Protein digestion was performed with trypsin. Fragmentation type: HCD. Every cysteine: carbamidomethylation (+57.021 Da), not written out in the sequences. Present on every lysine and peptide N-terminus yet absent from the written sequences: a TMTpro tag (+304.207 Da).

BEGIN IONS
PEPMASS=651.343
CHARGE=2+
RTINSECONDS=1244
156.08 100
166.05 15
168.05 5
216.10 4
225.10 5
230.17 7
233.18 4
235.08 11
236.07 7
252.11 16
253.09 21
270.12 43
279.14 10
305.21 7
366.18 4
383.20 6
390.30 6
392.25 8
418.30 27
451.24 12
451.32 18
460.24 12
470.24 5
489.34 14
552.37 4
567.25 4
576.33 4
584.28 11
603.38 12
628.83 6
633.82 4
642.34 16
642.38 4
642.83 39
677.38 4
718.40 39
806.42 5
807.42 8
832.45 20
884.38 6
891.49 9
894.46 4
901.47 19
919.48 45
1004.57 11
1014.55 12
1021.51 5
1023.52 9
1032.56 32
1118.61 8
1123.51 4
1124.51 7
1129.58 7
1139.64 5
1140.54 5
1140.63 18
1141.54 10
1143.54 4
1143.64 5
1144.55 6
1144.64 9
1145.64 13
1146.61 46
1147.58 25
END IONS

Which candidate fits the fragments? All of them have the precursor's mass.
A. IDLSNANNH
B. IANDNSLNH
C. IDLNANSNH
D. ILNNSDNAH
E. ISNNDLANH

B; IANDNSLNH. b and y ions matched: 6 for A, 14 for B, 6 for C, 4 for D and 6 for E.

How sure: 99%
Peak identities:
- 156.08: y1
- 252.11: y2-H2O
- 253.09: y2-NH3
- 270.12: y2
- 305.21: whole tag
- 366.18: y3-NH3
- 383.20: y3
- 390.30: a1
- 418.30: b1
- 470.24: y4
- 489.34: b2
- 567.25: y5-NH3
- 584.28: y5
- 603.38: b3
- 642.34: precursor-H2O++
- 642.83: precursor-NH3++
- 718.40: b4
- 832.45: b5
- 884.38: y8
- 891.49: a6
- 901.47: b6-H2O
- 919.48: b6
- 1004.57: a7
- 1014.55: b7-H2O
- 1032.56: b7
- 1118.61: a8
- 1129.58: b8-NH3
- 1146.61: b8